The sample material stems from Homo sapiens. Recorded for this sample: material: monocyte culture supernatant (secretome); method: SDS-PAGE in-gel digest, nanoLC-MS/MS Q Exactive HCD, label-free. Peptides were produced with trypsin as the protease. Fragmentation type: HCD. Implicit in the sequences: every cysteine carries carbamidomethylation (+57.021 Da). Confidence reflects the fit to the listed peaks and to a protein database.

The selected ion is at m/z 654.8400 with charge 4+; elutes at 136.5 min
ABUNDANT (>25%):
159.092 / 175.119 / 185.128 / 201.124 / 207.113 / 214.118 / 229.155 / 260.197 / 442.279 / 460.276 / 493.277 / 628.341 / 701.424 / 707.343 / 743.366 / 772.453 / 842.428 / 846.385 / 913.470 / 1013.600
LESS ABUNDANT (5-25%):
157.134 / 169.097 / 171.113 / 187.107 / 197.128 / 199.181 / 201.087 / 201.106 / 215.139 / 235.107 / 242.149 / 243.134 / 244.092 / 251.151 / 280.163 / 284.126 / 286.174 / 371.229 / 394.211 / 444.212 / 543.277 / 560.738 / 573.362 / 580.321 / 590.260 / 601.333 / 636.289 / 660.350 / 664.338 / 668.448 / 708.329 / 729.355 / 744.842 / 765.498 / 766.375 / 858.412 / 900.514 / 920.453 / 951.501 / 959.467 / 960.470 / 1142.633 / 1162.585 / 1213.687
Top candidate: KLEGDSTDLSDQIAELQAQIAELK via the M+1 peak (0.85)
Modifications: none
Formula: C111H187N29O43
Explained intensity: 28%
Bonds covered: 13 of 23
Source protein: Myosin-9 (MYH9, P35579)
Taxon: Homo sapiens
Observed mass: 2615.331 Da (M+1 peak)
Order not fixed by the main ion series: K1-E3, G4-D5, S6-D8, S10-I13, A21-E22, L23-K24
Assigned peaks: 260.197 (y2); 371.229 (b3); 444.212 (int(LSDQ)); 460.276 (y4); 543.277 (b5); 573.362 (y5); 636.289 (b12-H2O++); 701.424 (y6); 772.453 (y7); 846.385 (b8); 858.412 (b16++); 900.514 (y8); 959.467 (b9); 960.470 (b9 13C); 1013.600 (y9); 1142.633 (y10); 1213.687 (y11)